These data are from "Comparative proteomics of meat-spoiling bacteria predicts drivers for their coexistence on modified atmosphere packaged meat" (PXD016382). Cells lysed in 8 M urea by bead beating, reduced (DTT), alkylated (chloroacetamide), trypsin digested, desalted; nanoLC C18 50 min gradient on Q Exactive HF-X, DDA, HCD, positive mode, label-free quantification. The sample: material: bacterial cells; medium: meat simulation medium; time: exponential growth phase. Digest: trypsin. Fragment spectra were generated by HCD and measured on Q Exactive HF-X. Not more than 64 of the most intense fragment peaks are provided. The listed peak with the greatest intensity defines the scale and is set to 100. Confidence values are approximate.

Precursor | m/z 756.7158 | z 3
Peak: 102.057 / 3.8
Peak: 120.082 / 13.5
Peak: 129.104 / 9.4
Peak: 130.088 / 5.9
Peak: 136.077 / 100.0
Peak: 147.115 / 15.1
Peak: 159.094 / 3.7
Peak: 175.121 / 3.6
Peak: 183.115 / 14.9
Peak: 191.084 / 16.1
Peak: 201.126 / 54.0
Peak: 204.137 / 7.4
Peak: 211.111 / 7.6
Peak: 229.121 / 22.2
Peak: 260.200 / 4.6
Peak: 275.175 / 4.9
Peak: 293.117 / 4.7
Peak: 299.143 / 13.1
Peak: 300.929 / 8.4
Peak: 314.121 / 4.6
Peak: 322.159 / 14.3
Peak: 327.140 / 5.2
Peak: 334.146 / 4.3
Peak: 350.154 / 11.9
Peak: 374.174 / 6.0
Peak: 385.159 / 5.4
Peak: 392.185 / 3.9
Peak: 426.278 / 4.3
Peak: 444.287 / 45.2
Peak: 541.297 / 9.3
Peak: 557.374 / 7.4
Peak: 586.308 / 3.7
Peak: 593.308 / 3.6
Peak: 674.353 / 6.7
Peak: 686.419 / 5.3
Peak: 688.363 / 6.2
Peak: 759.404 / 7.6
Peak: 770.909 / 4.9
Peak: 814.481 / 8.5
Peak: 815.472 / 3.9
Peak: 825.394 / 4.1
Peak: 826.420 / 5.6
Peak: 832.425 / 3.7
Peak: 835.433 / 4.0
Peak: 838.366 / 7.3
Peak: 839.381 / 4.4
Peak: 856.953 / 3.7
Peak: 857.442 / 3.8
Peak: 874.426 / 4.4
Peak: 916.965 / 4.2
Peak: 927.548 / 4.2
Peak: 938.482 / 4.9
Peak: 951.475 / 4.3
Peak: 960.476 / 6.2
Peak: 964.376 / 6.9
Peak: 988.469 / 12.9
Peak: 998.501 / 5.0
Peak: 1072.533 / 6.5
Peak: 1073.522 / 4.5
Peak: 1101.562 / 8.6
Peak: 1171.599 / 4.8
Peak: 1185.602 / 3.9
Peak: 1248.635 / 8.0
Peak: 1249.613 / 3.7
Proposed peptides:
1. EVYYEANAITYLQELPSIK + an aluminium ion in place of three protons (+23.958 Da) (site open) [0.90]
Taxon: Leuconostoc gelidum | Precursor neutral mass: 2267.126 Da
Fragment matches:
mz,ion
102.057,a1
129.104,y1-18
130.088,y1-17
136.077,imm Y
147.115,y1
201.126,a2
211.111,b2-18
229.121,b2
260.200,y2
299.143,int YY-28
327.140,int YY
374.174,b3-18
392.185,b3
426.278,y4-18
444.287,y4
557.374,y5
686.419,y6
814.481,y7
857.442,y15^2+
927.548,y8
964.376,b8